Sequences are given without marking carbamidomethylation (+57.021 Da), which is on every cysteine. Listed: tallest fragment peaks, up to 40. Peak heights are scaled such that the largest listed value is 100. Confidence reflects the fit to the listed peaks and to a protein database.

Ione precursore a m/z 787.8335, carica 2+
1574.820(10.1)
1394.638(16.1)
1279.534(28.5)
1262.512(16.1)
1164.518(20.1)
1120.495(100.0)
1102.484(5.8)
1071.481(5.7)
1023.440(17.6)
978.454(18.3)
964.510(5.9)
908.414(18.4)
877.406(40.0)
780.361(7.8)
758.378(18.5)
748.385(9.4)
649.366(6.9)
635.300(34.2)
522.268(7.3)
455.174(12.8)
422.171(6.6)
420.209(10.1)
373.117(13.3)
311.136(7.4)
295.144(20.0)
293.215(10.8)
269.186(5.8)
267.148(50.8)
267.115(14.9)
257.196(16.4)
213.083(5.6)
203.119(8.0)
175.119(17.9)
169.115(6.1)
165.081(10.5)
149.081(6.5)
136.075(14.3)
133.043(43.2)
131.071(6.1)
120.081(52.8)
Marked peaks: Imm-F at 120.081, Imm-C(cam) at 133.043, a2 at 267.148, b2 at 295.144, int CPD at 373.117, y4 at 420.209, b3 at 455.174, y6 at 635.300, y7 at 748.385, y8 at 908.414, y9 at 1023.440, y10-18 at 1102.484, y10 at 1120.495, y11-18 at 1262.512
Potential peptides: {"FFCPDCISQSGEK": "confident, 99%"}
Modified residues: only the fixed ones
Theoretical neutral mass: 1573.6541 Da
Error: -1.1 ppm
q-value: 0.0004
Protein match: BAH-PHD domain-containing protein (LOC112280877, A0A7I4DKQ0)
Neutral mass: 1573.652 Da
Stretches of unproven order: S8-Q9, S10-K13
Probably mixed in: M[+15.9949]FDGETPEEFAER, 2+, precursor 787.33. Ions: y1 at 175.119, y4 at 522.268, y7 at 877.406, y8 at 978.454, y10 at 1164.518

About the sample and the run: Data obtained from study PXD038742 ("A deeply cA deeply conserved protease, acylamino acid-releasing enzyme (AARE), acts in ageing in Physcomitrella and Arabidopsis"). Sample details: organism: Physcomitrella patens. The peptides come from proteins digested with trypsin. Instrument used: Q Exactive.